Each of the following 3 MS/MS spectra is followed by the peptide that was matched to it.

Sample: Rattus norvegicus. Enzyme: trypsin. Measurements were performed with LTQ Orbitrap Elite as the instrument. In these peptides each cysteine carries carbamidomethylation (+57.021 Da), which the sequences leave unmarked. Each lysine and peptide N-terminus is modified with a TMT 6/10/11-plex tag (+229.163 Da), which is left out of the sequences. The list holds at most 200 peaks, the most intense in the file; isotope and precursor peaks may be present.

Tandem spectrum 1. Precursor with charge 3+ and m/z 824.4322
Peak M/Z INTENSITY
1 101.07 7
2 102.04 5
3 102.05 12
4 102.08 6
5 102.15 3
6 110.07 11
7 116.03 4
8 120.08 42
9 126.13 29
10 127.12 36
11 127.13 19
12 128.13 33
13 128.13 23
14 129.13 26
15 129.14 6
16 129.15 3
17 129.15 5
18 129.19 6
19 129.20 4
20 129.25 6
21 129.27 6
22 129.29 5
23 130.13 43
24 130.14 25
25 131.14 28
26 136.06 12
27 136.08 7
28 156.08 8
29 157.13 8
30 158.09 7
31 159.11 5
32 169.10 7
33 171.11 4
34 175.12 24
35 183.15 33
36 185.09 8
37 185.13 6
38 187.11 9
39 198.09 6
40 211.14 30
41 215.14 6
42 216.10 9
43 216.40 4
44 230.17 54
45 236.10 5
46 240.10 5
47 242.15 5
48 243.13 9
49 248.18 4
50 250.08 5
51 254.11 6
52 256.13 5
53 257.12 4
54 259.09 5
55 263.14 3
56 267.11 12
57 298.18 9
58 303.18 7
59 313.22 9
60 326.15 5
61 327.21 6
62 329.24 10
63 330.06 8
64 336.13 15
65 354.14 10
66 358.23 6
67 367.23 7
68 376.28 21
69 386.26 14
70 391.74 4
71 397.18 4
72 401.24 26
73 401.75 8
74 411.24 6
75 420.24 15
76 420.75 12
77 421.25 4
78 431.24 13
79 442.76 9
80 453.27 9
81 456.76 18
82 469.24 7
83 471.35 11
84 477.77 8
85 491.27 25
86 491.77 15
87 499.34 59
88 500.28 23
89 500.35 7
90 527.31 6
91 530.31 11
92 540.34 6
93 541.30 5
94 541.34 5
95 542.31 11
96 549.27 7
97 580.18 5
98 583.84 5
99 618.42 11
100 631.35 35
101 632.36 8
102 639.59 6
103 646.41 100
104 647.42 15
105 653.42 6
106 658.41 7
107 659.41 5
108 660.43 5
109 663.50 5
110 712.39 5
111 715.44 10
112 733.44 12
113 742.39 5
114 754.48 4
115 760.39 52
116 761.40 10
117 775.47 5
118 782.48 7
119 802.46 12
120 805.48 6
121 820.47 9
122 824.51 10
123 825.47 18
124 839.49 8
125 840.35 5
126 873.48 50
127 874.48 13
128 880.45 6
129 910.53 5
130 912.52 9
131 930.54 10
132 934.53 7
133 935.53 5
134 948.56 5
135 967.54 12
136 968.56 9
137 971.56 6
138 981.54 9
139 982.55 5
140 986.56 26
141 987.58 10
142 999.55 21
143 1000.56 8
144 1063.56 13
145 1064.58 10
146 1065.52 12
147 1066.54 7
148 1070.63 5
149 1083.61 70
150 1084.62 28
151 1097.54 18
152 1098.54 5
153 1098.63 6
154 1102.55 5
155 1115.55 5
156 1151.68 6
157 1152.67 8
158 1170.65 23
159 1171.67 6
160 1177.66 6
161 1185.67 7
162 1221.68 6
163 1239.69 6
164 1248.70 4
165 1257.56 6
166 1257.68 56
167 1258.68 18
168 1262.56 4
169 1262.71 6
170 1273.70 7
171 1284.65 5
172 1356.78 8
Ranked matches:
- VGIFSSQS[Phospho]VSSPLLETVQQR (strong)
- VGIFSS[Phospho]QSVSSPLLETVQQR (very weak)
Calculated mass: 2470.2672 Da | Species: Rattus norvegicus
Fragment annotation (first sequence): 175.12 y1 | 303.18 y2 | 431.24 y3 | 530.31 y4 | 631.35 y5 | 760.39 y6 | 873.48 y7 | 986.56 y8 | 1083.61 y9 | 542.31 y9++ | 1170.65 y10 | 1257.68 y11 | 329.24 b1 | 386.26 b2 | 499.34 b3 | 646.41 b4 | 733.44 b5 | 820.47 b6 | 158.09 y1-NH3 | 742.39 y6-H2O | 968.56 y8-H2O | 715.44 b5-H2O | 802.46 b6-H2O | 471.35 a3 | 618.42 a4 | 159.11 int VS-CO | 169.10 int VS-H2O | 171.11 int GI | 183.15 int PL-CO | 185.09 int SP | 187.11 int VS | 198.09 int SQ-H2O | 211.14 int PL | 215.14 int LE-CO | 216.10 int SQ | 243.13 int LE | 257.12 int QQ | 298.18 int SPL | 453.27 int PLLE | 101.07 Imm-Q | 102.05 Imm-E | 120.08 Imm-F | 230.17 whole tag | 126.13 reporter | 127.12 reporter | 127.13 reporter | 128.13 reporter | 128.13 reporter | 129.13 reporter | 129.14 reporter | 129.15 reporter | 130.13 reporter | 130.14 reporter | 131.14 reporter | 500.35 b3 13C | 632.36 y5 13C | 647.42 b4 13C | 761.40 y6 13C | 874.48 y7 13C | 1084.62 y9 13C | 1258.68 y11 13C

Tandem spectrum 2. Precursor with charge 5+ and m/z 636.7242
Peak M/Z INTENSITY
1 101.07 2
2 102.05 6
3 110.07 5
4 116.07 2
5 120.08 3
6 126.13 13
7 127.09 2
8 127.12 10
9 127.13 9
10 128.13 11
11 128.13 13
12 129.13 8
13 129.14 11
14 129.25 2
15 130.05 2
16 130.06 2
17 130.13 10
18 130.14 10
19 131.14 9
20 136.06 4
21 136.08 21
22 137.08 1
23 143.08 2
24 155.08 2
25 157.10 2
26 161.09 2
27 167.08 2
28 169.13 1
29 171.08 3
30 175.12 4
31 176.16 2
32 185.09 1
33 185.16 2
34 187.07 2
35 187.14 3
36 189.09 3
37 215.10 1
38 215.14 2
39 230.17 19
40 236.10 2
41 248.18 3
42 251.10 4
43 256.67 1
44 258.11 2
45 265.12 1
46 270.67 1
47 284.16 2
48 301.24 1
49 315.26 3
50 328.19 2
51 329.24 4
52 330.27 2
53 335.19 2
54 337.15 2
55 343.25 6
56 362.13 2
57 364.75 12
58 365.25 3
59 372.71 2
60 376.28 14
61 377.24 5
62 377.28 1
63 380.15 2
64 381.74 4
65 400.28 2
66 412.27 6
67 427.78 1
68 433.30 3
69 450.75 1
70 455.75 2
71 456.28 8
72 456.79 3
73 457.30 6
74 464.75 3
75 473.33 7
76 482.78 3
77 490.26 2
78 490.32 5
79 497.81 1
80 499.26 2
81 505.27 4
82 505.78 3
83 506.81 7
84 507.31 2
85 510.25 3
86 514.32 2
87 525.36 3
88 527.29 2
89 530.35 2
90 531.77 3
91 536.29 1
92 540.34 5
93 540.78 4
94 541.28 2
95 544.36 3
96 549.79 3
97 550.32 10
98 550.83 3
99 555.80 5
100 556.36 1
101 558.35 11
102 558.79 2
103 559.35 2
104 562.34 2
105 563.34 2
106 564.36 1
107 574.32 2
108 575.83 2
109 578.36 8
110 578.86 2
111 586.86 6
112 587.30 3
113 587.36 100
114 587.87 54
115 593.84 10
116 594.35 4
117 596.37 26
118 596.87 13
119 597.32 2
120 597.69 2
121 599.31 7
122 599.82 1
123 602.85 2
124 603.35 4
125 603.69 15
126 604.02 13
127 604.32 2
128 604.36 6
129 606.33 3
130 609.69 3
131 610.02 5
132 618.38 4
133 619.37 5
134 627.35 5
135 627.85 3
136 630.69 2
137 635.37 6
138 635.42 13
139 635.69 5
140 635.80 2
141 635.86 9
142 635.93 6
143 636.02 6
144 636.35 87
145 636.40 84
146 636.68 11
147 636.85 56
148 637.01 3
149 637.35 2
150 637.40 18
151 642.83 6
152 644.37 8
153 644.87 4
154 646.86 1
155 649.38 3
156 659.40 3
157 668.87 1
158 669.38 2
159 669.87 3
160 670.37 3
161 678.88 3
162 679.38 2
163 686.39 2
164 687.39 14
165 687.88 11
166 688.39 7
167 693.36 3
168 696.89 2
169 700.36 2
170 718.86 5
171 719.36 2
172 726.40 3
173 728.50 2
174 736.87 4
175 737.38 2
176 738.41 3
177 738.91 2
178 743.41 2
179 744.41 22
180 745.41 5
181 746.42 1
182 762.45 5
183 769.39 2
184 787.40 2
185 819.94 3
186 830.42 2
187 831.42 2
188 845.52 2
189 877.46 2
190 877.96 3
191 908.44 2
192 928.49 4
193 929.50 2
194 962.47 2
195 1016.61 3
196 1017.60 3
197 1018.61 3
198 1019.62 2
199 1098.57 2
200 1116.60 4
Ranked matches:
- VAGTEGPSSTLVDYTSTSSTGGS[Phospho]PVRK (strong)
Calculated mass: 3178.5801 Da | Species: Rattus norvegicus
Fragment annotation: 376.28 y1 | 728.50 y4 | 364.75 y4++ | 505.27 y7++ | 555.80 y8++ | 599.31 y9++ | 642.83 y10++ | 693.36 y11++ | 736.87 y12++ | 908.44 y24+++ | 329.24 b1 | 400.28 b2 | 457.30 b3 | 558.35 b4 | 687.39 b5 | 744.41 b6 | 928.49 b8 | 427.78 y6-H3PO4++ | 456.28 y7-H3PO4++ | 506.81 y8-H3PO4++ | 550.32 y9-H3PO4++ | 593.84 y10-H3PO4++ | 644.37 y11-H3PO4++ | 738.41 y13-H3PO4++ | 819.94 y14-H3PO4++ | 877.46 y15-H3PO4++ | 540.34 b4-H2O | 669.38 b5-H2O | 726.40 b6-H2O | 1098.57 b10-H2O | 301.24 a1 | 530.35 a4 | 328.19 int LVD | 362.13 int DYT-H2O | 380.15 int DYT | 102.05 Imm-E | 136.08 Imm-Y | 230.17 whole tag | 126.13 reporter | 127.12 reporter | 127.13 reporter | 128.13 reporter | 128.13 reporter | 129.13 reporter | 129.14 reporter | 130.13 reporter | 130.14 reporter | 131.14 reporter | 137.08 Imm-Y 13C | 365.25 y4++ 13C | 377.28 y1 13C | 456.79 y7-H3PO4++ 13C | 505.78 y7++ 13C | 507.31 y8-H3PO4++ 13C | 550.83 y9-H3PO4++ 13C | 559.35 b4 13C | 594.35 y10-H3PO4++ 13C | 599.82 y9++ 13C | 644.87 y11-H3PO4++ 13C | 688.39 b5 13C | 738.91 y13-H3PO4++ 13C | 745.41 b6 13C | 746.42 b6 13C2 | 877.96 y15-H3PO4++ 13C | 929.50 b8 13C

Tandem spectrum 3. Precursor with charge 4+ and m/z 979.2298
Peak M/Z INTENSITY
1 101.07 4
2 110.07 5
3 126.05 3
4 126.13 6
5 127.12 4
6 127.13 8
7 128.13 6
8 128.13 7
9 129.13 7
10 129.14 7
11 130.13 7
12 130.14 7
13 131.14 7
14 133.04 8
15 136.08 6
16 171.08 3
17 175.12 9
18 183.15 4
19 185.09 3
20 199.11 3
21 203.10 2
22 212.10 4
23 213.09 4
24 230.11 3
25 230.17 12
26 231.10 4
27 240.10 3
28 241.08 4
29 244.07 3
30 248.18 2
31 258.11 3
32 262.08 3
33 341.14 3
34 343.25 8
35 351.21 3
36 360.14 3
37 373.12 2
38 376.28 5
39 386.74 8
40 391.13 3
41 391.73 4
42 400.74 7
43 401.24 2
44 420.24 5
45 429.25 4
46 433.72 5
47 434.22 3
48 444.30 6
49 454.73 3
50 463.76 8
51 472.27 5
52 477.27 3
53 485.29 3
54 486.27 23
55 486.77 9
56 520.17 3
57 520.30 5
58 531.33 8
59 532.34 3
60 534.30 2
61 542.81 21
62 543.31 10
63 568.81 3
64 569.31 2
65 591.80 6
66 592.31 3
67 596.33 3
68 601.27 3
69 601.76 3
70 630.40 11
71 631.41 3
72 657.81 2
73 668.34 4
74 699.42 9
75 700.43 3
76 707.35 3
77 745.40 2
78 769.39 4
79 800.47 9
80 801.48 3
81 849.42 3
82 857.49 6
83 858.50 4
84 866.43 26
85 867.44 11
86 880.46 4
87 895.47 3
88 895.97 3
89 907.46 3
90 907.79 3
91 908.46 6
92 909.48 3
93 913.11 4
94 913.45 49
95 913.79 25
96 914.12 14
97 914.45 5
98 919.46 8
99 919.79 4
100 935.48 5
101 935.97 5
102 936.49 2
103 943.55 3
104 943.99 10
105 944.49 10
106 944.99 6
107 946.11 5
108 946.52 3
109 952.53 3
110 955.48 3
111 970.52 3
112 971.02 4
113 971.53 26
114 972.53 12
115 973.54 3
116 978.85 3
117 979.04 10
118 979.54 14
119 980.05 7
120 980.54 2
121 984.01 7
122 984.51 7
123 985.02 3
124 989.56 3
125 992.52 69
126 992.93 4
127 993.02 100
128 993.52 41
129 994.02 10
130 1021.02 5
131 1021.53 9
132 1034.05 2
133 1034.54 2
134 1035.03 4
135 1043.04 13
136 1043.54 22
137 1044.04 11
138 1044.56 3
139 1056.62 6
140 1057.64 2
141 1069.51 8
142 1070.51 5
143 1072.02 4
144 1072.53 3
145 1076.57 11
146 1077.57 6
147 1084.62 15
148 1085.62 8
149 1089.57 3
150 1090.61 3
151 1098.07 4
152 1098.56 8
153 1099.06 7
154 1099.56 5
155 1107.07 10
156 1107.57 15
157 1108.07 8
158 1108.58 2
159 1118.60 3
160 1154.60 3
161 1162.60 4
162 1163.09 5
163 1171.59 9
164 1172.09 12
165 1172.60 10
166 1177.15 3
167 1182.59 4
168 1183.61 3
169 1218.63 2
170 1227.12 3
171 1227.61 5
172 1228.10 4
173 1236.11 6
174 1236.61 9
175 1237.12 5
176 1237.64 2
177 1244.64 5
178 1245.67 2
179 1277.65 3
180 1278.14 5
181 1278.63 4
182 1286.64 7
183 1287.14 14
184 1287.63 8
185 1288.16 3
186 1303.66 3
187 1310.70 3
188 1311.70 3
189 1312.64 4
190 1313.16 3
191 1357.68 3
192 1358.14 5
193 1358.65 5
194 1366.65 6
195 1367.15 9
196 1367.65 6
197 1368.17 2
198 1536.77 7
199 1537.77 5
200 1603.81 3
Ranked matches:
- ITSVS[Phospho]TGNLCTEEQTPPPRPEAYPIPTQTYTR (strong)
- ITSVST[Phospho]GNLCTEEQTPPPRPEAYPIPTQTYTR (very weak)
Calculated mass: 3912.8808 Da
Fragment annotation (first sequence): 175.12 y1 | 668.34 y5 | 769.39 y6 | 866.43 y7 | 433.72 y7++ | 1076.57 y9 | 1536.77 y13 | 895.47 y15++ | 943.99 y16++ | 992.52 y17++ | 1043.04 y18++ | 1107.07 y19++ | 1171.59 y20++ | 1236.11 y21++ | 1286.64 y22++ | 1366.65 y23++ | 343.25 b1 | 444.30 b2 | 531.33 b3 | 630.40 b4 | 1069.51 b8 | 1182.59 b9 | 935.48 y16-NH3++ | 984.01 y17-NH3++ | 1098.07 y19-H2O++ | 1098.56 y19-NH3++ | 1163.09 y20-NH3++ | 1227.61 y21-NH3++ | 1358.14 y23-NH3++ | 699.42 b5-H3PO4 | 800.47 b6-H3PO4 | 857.49 b7-H3PO4 | 971.53 b8-H3PO4 | 1084.62 b9-H3PO4 | 1244.64 b10-H3PO4 | 1154.60 a9 | 199.11 int TP | 203.10 int TE-CO | 212.10 int QT-H2O | 213.09 int TE-H2O | 230.11 int QT | 231.10 int TE | 240.10 int EQ-H2O | 244.07 int CT-H2O | 258.11 int EQ | 262.08 int CT | 351.21 int PPR | 360.14 int TEE | 373.12 int CTE-H2O | 391.13 int CTE | 520.17 int CTEE | 101.07 Imm-Q | 133.04 Imm-C(cam) | 136.08 Imm-Y | 230.17 whole tag | 126.13 reporter | 127.12 reporter | 127.13 reporter | 128.13 reporter | 128.13 reporter | 129.13 reporter | 129.14 reporter | 130.13 reporter | 130.14 reporter | 131.14 reporter | 434.22 y7++ 13C | 532.34 b3 13C | 631.41 b4 13C | 700.43 b5-H3PO4 13C | 801.48 b6-H3PO4 13C | 858.50 b7-H3PO4 13C | 867.44 y7 13C | 895.97 y15++ 13C | 935.97 y16-NH3++ 13C | 944.49 y16++ 13C | 944.99 y16++ 13C2 | 972.53 b8-H3PO4 13C | 973.54 b8-H3PO4 13C2 | 984.51 y17-NH3++ 13C | 985.02 y17-NH3++ 13C2 | 993.02 y17++ 13C | 993.52 y17++ 13C2 | 994.02 y17++ 13C3 | 1043.54 y18++ 13C | 1044.04 y18++ 13C2 | 1070.51 b8 13C | 1077.57 y9 13C | 1085.62 b9-H3PO4 13C | 1099.06 y19-NH3++ 13C | 1099.56 y19-NH3++ 13C2 | 1107.57 y19++ 13C | 1108.07 y19++ 13C2 | 1108.58 y19++ 13C3 | 1172.09 y20++ 13C | 1172.60 y20++ 13C2 | 1228.10 y21-NH3++ 13C | 1236.61 y21++ 13C | 1237.12 y21++ 13C2 | 1287.14 y22++ 13C | 1287.63 y22++ 13C2 | 1358.65 y23-NH3++ 13C | 1367.15 y23++ 13C | 1367.65 y23++ 13C2 | 1537.77 y13 13C